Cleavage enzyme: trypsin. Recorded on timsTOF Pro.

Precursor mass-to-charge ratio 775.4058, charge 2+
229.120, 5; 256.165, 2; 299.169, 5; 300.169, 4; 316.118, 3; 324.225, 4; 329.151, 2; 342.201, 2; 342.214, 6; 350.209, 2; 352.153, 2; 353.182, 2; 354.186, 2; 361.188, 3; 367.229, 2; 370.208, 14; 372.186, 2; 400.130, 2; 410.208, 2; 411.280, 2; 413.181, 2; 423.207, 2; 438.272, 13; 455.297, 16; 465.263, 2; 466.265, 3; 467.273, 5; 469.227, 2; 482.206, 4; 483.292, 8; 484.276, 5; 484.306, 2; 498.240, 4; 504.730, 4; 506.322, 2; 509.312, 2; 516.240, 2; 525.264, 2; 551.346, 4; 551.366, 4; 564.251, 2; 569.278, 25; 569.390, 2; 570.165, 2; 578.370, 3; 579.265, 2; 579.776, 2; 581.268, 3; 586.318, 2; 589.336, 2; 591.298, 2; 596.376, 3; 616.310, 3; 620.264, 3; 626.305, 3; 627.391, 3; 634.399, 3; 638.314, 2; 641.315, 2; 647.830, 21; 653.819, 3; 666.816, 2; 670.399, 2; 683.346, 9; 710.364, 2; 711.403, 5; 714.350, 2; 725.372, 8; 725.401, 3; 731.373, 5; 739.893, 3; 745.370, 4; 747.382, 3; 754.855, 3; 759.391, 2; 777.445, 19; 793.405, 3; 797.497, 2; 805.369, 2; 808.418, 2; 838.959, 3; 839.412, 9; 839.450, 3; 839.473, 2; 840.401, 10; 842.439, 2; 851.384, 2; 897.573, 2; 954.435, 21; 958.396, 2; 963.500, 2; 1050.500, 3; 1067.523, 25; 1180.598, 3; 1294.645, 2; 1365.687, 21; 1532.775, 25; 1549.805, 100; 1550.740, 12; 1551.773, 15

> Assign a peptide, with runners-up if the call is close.
ALANLIDNGVAHADR (0.99)

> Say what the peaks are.
b3 at 256.17, internal LAN at 299.17, internal LID at 342.20, a4 at 342.21, b4-NH3 at 353.18, y7-H2O²⁺ at 354.19, b4 at 370.21, a5 at 455.30, b5-NH3 at 466.27, b5 at 483.29, y4 at 498.24, y10-H2O²⁺ at 525.26, y5 at 569.28, b6-H2O at 578.37, b12-H2O²⁺ at 586.32, b6 at 596.38, y12²⁺ at 647.83, y13²⁺ at 683.35, b7 at 711.40, y7 at 725.37, y14-NH3²⁺ at 731.37, y14²⁺ at 739.89, b8-NH3 at 808.42, y8 at 839.41, y9 at 954.44, y10-NH3 at 1050.50, y10 at 1067.52, y11 at 1180.60, y12 at 1294.65, y13 at 1365.69, parent at 1549.81